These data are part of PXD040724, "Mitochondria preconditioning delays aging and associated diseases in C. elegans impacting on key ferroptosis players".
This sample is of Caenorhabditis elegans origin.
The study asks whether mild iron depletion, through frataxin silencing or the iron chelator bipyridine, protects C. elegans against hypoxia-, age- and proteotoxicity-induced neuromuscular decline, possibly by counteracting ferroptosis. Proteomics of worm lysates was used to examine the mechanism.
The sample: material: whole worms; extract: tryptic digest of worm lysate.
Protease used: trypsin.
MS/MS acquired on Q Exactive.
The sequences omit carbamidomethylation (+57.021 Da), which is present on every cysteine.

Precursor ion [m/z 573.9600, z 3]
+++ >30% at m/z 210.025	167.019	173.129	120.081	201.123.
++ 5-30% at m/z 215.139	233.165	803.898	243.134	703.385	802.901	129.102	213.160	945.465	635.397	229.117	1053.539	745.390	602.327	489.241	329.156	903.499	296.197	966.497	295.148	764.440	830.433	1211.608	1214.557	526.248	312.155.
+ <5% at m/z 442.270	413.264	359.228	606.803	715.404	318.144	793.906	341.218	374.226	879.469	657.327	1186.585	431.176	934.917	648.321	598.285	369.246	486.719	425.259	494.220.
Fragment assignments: {"immonium F": 120.08, "a2": 233.17, "y3": 425.26, "y5": 635.40, "y12-NH3++": 648.32, "y6": 764.44, "y14++": 803.90, "y7": 879.47, "y8": 966.50, "y9": 1053.54, "y11": 1211.61}
Top hit: IFFTSASSDEPLHIR
ID confidence: high, 99%
PTMs: none | Chemical formula: C78H118N20O24 | Monoisotopic mass: 1718.8628 Da | Share of listed intensity explained: 22% | Bond coverage: 8 of 14 | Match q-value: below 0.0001 | Protein's organism: Caenorhabditis elegans | Neutral mass: 1718.858 Da